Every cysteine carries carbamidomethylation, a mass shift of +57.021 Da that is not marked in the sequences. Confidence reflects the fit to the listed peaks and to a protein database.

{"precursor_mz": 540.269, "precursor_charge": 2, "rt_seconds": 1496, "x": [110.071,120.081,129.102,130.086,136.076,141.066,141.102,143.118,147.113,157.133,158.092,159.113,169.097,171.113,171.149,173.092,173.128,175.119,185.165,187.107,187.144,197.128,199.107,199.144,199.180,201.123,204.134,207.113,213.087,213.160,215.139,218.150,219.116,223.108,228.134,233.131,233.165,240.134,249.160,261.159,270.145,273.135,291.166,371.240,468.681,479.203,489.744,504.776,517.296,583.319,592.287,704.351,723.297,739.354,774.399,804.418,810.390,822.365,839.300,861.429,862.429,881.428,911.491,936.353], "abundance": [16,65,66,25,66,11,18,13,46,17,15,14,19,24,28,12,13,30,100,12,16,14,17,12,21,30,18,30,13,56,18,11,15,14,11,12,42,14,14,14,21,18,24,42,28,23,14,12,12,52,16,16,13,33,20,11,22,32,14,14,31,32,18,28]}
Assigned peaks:
immonium F: 120.081
y1-NH3: 158.092
a2: 171.113
y1: 175.119
b2: 199.107
PAA internal: 240.134
b3: 270.145
y4: 479.203
y9^2: 489.744
b6-H2O: 583.319
y5: 592.287
y6: 739.354
y7: 810.390
y8: 881.428
Leading candidate: TPAAFLGSCR - very strong
Mods: only the fixed ones; Formula: C46H74N14O14S; Calculated mass: 1078.5230 Da; Share of listed intensity explained: 24%; Cleavages seen: 7 of 9; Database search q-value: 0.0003; Observed mass: 1078.523 Da; Residues the ladder does not order: G7-C9

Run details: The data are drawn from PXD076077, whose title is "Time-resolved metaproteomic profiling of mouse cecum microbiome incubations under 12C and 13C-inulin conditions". Cleaved with trypsin. Run on Orbitrap Fusion, fragmented with HCD.